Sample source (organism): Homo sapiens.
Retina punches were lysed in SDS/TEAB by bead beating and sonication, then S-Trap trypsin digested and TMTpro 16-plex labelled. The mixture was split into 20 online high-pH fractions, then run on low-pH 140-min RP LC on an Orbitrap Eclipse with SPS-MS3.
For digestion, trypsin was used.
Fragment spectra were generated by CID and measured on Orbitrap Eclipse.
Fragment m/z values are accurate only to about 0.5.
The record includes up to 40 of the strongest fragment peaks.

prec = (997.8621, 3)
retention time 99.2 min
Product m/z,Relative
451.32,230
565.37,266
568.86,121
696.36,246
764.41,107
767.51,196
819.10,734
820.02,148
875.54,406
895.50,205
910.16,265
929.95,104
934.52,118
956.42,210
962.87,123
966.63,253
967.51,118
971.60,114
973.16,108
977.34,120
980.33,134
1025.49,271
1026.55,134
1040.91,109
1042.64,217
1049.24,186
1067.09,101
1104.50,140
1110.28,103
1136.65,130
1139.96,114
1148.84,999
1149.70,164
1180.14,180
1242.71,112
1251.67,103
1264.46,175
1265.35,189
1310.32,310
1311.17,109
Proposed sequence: [TMTpro]-AVTGYNDPETGNIISLFQAMNK[TMTpro] 0.99
Share of listed intensity explained: 61%; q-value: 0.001; Protein match: Desmoplakin (DSP, P15924); Protein positions: 2335-2356; Residues the ladder does not order: A1-G4, Y5-D7, P8-E9, T10-I13, S15-L16
Ions assigned: 1148.84 [b19++] | 819.10 [b13++] | 875.54 [b14++] | 1025.49 [b7+] | 565.37 [y2+] | 910.16 [b15-H2O++] | 966.63 [b16-H2O++] | 696.36 [y3+] | 451.32 [y1+] | 1042.64 [y6+] | 895.50 [y5+] | 767.51 [y4+] | 1049.24 [b17++] | 1180.14 [y18++] | 1026.55 [b7+ 13C] | 1242.71 [y8+] | 1251.67 [b9+]